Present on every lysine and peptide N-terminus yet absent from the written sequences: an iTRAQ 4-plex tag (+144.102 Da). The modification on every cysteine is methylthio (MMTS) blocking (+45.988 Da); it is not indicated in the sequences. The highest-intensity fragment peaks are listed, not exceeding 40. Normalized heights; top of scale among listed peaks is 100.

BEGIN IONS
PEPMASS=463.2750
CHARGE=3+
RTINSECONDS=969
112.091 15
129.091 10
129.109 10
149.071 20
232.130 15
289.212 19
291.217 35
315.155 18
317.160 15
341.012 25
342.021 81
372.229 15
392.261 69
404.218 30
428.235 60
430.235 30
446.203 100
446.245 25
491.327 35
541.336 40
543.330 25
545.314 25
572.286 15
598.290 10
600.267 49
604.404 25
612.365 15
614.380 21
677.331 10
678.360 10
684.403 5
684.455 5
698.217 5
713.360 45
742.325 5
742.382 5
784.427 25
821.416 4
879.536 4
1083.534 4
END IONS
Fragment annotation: 291.217: y1, 392.261: y2, 446.203: b3, 491.327: y3, 600.267: b5, 604.404: y4, 713.360: b6
Putative peptide: GEDPGLALVTK (very strong, 99%)
Modifications: only the fixed ones; Explained intensity: 37%; Backbone bonds with an ion: 7 of 10; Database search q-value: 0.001; Taxon: Corchorus olitorius; Neutral mass: 1386.803 Da; Residues whose order the peaks leave open: G1-D3, P4-G5

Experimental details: The biological source of the sample is Corchorus olitorius. The study asks how the extracellular matrix (cell wall) proteome of jute seedlings changes over time after infection with the stem rot fungus Macrophomina phaseolina. An uninfected control and samples taken at 24, 48 and 96 hours post infection were labelled with iTRAQ 4-plex, pooled, split by SCX into eight fractions and analysed by LC-MS/MS, with four biological replicates described. Experimental condition: run type: fraction series; material: seedling extracellular matrix; extract: CaCl2-extracted cell wall proteins; itraq mix: uninfected control (114), Macrophomina phaseolina infected 24 h (115), 48 h (116), 96 h (117); fraction: SCX fraction 1. The proteins had been digested by trypsin. The spectra were recorded on TripleTOF 6600.